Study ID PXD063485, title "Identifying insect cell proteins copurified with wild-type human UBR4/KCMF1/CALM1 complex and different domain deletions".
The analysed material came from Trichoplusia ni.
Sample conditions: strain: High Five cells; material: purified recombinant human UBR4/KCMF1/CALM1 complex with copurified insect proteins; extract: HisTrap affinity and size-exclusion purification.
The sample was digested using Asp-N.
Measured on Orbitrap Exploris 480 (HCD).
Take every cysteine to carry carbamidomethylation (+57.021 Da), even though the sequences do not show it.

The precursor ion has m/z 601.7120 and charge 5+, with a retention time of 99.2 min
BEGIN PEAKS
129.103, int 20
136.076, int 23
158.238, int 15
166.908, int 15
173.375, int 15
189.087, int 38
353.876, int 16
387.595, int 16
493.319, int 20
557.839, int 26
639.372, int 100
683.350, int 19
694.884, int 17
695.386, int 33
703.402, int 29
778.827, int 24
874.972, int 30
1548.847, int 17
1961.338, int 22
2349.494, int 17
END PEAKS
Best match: DTENAELKNQIDDLQYELLKVRSRN, tentative
Neutral mass: 3003.524 Da
Assignments: 136.08 immonium Y; 189.09 a2; 493.32 y8^2; 557.84 y9^2; 639.37 y10^2; 694.88 y11-NH3^2; 703.40 y11^2; 874.97 y14^2